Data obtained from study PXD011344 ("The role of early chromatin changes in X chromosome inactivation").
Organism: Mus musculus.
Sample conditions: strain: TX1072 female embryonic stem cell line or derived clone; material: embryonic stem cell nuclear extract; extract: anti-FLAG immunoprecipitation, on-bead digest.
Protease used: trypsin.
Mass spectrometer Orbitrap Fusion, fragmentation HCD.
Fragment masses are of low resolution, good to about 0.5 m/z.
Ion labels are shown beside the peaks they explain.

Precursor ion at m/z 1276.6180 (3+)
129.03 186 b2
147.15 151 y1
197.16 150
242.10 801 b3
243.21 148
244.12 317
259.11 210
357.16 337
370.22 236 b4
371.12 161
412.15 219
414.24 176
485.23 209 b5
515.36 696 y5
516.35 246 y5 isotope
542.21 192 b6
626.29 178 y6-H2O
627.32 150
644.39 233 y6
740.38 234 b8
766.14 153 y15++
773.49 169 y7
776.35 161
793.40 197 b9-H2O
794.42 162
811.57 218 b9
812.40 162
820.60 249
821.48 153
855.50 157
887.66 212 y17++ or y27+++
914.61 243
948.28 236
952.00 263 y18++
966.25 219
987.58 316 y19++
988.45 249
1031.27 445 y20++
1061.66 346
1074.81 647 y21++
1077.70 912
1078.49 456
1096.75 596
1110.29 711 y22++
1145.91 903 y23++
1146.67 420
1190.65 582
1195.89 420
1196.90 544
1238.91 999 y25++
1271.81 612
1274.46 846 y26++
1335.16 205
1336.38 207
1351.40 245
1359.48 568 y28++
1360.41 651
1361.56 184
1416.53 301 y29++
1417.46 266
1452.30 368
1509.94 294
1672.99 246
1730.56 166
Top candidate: GALQDGPTADANGLASVAASSAERSPGTSMNGLEEPSIAK (prob. 99%)
Modified residues: none
Molecular formula: C157H259N47O62S
Precursor mass error: +1.1 ppm
Backbone bonds with an ion: 22 of 39
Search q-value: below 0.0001
Source protein: [F-actin]-monooxygenase MICAL3 (Mical3, Q8CJ19)
Location: 843-882
Observed mass: 3826.832 Da
Stretches of unproven order: G1-A2, P7-T8, D10-A11, G13-L14, S16-V17, E23-S25, P26-L33, P36-A39